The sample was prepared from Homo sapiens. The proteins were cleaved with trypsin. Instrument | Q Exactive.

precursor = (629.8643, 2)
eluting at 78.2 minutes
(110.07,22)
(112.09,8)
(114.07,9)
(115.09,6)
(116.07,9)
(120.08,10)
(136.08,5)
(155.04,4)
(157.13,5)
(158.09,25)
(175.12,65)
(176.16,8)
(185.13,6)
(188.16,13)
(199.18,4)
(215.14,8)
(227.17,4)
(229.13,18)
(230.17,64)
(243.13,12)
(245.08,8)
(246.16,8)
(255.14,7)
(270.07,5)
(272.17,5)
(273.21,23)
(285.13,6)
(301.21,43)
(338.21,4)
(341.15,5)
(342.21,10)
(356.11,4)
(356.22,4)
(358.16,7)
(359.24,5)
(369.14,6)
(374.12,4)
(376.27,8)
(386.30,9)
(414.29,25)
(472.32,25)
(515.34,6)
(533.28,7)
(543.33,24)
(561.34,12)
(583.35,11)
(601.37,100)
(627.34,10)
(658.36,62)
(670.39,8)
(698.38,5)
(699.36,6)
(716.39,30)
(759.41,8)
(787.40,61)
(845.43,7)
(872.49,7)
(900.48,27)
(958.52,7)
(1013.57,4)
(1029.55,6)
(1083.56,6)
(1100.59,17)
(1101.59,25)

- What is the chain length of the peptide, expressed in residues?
  9 residues in total.

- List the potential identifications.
  * (+229.16)-AIEN(+0.98)ELLAR (confidence 99%)

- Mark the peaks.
  y_1 (175.12); y_2 (246.16); y_3 (359.24); y_4 (472.32); y_5 (601.37); y_6 (716.39); y_7 (845.43); y_8 (958.52); b_1 (301.21); b_2 (414.29); b_3 (543.33); b_4 (658.36); b_5 (787.40); b_6 (900.48); b_7 (1013.57); y_1-NH3 (158.09); y_2-NH3 (229.13); y_3-NH3 (342.21); y_5-H2O (583.35); y_6-H2O (698.38); y_6-NH3 (699.36); a_1 (273.21); a_2 (386.30); a_3 (515.34); a_5 (759.41); a_6 (872.49); internal LA-CO (157.13); internal LA (185.13); internal LL-CO (199.18); internal IE-CO (215.14); internal LL (227.17); internal IE (243.13); internal EN(+0.98) (245.08); internal ELL-H2O (338.21); internal EN(+0.98)E-H2O (356.11); internal ELL (356.22); internal IEN(+0.98) (358.16); internal EN(+0.98)E (374.12); Imm-R-NH3 (112.09); tag ion (230.17)

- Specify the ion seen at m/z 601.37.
  The peak at m/z 601.37 is the ion y_5, which here means the last 5 residues (ELLAR), charge 1+.

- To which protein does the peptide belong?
  Glutathione synthetase (GSS, P48637), residues 222 to 230.

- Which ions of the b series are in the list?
  b1, b2, b3, b4, b5, b6 and b7.

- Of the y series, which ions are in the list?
  y1, y2, y3, y4, y5, y6, y7 and y8.